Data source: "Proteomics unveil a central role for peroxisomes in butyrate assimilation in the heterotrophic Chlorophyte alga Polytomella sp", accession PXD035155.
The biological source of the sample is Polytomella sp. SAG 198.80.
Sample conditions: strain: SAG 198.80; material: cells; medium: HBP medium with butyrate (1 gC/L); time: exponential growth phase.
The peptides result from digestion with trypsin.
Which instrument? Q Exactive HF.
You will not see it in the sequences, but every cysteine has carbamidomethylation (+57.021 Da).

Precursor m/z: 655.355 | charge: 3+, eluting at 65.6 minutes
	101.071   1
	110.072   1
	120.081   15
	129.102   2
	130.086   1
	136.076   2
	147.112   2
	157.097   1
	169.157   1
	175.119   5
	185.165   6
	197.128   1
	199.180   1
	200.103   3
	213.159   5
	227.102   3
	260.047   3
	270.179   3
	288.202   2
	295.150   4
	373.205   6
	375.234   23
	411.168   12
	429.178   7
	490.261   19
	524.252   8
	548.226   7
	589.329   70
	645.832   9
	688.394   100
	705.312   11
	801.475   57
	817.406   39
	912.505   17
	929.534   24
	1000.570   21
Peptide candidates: {"IVGVEGDFFAQLVVDSIR": "99%"}
Chemical formula: C90H142N22O27
Theoretical neutral mass: 1963.0415 Da
Cleavages seen: 12 of 17
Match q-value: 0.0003
Protein match: T-complex protein 1 subunit alpha (PPAR00522_LOCUS1651, A0A7S0UNY5)
Measured neutral mass: 1963.043 Da
Order not fixed by the main ion series: I1-V2, V4-F8
Assigned peaks:
	101.071   1 (imm Q)
	110.072   1 (unknown)
	120.081   15 (imm F)
	129.102   2 (internal-VG-CO)
	130.086   1 (unknown)
	136.076   2 (unknown)
	147.112   2 (unknown)
	157.097   1 (internal-VG)
	169.157   1 (unknown)
	175.119   5 (y1)
	185.165   6 (a2)
	197.128   1 (unknown)
	199.180   1 (unknown)
	200.103   3 (internal-AQ)
	213.159   5 (b2)
	227.102   3 (unknown)
	260.047   3 (unknown)
	270.179   3 (b3)
	288.202   2 (y2)
	295.150   4 (unknown)
	373.205   6 (unknown)
	375.234   23 (y3)
	411.168   12 (unknown)
	429.178   7 (unknown)
	490.261   19 (y4)
	524.252   8 (unknown)
	548.226   7 (unknown)
	589.329   70 (y5)
	645.832   9 (unknown)
	688.394   100 (y6)
	705.312   11 (unknown)
	801.475   57 (y7)
	817.406   39 (b8)
	912.505   17 (y8-NH3)
	929.534   24 (y8)
	1000.570   21 (y9)